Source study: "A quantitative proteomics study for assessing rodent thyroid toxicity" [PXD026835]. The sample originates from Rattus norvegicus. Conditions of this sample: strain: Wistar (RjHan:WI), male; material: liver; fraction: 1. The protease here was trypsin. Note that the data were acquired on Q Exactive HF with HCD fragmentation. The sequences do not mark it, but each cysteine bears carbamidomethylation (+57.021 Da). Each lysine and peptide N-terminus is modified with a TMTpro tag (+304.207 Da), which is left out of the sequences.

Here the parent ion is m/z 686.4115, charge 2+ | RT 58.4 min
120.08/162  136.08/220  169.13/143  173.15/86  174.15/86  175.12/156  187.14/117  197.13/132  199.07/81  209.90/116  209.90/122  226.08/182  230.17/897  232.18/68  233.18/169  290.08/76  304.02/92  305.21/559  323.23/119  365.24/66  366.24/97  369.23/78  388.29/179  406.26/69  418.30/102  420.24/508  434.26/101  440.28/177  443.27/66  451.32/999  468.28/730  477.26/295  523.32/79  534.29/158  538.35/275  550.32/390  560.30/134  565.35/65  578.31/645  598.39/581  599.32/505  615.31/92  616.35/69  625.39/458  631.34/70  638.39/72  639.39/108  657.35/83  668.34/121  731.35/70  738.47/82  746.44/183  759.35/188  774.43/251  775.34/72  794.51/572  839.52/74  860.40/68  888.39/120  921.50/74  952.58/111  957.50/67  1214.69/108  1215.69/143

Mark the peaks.
immonium F 120.08
PV-CO internal 169.13
PV internal 197.13
cleaved tag 305.21
b1+ 420.24
y1+ 451.32
y6-NH3++ 468.28
b2+ 477.26
a3+ 550.32
b3-H2O+ 560.30
b3+ 578.31
y2+ 598.39
b4-H2O+ 657.35
a5+ 746.44
b5+ 774.43
y4+ 794.51
b6+ 921.50
y6+ 952.58

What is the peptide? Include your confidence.
DGTPVFK
Match confidence: 0.99
Close rivals: n/a

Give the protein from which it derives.
10-formyltetrahydrofolate dehydrogenase (Aldh1l2, A0A8I5ZRH3), residues 71 to 77; number of other genes with the same peptide: 1.

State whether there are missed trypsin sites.
There are none.

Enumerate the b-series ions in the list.
b1, b2, b3, b5 and b6.